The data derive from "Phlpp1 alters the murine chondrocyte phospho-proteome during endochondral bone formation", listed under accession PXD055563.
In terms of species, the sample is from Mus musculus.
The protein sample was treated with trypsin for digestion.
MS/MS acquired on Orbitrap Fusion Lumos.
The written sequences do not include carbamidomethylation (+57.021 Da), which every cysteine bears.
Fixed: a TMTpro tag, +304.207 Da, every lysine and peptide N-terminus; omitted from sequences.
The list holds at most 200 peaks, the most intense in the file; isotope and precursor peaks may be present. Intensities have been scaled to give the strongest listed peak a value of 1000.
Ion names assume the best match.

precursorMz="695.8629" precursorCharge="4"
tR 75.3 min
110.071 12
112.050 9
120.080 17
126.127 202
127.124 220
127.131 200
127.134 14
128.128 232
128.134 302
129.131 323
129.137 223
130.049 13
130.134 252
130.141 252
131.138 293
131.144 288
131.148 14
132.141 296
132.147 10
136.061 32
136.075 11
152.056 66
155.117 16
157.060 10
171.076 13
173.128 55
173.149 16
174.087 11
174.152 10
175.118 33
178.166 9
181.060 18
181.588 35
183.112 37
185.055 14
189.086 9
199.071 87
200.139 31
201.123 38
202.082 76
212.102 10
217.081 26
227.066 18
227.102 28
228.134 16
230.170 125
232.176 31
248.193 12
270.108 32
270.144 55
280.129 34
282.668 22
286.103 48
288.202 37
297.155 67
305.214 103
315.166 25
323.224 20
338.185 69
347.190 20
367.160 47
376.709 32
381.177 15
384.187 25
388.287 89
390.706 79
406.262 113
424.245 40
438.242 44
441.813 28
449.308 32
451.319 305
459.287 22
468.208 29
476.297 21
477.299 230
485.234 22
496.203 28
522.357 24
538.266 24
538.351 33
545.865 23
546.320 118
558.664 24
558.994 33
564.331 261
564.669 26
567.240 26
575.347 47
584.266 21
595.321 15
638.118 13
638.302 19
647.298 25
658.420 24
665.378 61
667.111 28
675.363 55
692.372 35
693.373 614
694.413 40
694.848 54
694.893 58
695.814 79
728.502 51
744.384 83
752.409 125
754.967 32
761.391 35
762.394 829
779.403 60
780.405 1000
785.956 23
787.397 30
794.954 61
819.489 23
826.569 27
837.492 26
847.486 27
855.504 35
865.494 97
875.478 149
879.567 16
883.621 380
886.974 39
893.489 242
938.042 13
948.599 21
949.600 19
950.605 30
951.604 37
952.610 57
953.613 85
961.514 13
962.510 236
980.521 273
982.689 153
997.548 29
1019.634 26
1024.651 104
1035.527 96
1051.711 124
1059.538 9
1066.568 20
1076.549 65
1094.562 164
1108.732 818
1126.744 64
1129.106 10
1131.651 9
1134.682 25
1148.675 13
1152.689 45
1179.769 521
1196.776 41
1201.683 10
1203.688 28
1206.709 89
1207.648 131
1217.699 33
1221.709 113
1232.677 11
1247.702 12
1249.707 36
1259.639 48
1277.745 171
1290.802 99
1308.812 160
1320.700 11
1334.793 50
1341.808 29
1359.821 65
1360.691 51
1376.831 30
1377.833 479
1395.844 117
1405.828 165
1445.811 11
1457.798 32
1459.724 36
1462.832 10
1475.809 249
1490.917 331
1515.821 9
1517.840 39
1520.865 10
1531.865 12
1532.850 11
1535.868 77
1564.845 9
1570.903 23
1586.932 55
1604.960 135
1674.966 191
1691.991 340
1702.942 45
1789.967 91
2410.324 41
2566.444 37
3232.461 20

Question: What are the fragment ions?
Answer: b5 = 780.405, b5-H2O = 762.394, y5-H3PO4 = 1108.732, b4 = 693.373, y6-H3PO4 = 1179.769, y2 = 883.621, tag reporter = 129.131, y1 = 451.319, tag reporter = 128.134, tag reporter = 132.141, tag reporter = 131.138, tag reporter = 131.144, b7 = 980.521, b3 = 564.331, tag reporter = 130.141, tag reporter = 130.134, y8-H3PO4 = 1475.809, b6 = 893.489, b7-H2O = 962.510, tag reporter = 128.128, b2 = 477.299, tag reporter = 129.137, tag reporter = 127.124, tag reporter = 126.127, tag reporter = 127.131, y6 = 1277.745, b8 = 1094.562, y7-H3PO4 = 1308.812, y3 = 982.689, b6-H2O = 875.478, b9 = 1207.648, a5 = 752.409, y4-H3PO4 = 1051.711, b3-H2O = 546.320, b1 = 406.262, tag ion = 305.214, a6 = 865.494, y13-H2O^2 = 1035.527, y11-H3PO4 = 1789.967, y5 = 1206.709, internal SE-H2O = 199.071, internal SN = 202.082, internal ISN-H2O = 297.155, b8-H2O = 1076.549, a4 = 665.378, y9-H3PO4^2 = 794.954, internal SI-CO = 173.128, b4-H2O = 675.363, y4^2 = 575.347, y10-H3PO4 = 1702.942, internal SI = 201.123, internal SI-H2O = 183.112, a2 = 449.308, internal NL-CO = 200.139, y8^2 = 787.397, internal SE = 217.081, internal ISN = 315.166, b2-H2O = 459.287, a8 = 1066.568, internal NL = 228.134, tag reporter = 131.148, tag reporter = 127.134, internal SN-CO = 174.087, tag reporter = 132.147, internal SE-CO = 189.086

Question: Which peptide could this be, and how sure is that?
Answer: TASESISNLS[+79.9663]EAGS[+79.9663]VKK (0.99)

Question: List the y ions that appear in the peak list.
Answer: y1, y2, y3, y4, y5, y6 and y8.

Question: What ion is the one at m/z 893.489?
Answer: The signal at m/z 893.489 corresponds to b6, namely the first 6 residues (TASESI), charge 1+.

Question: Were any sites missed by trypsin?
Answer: The count is 1, after K16.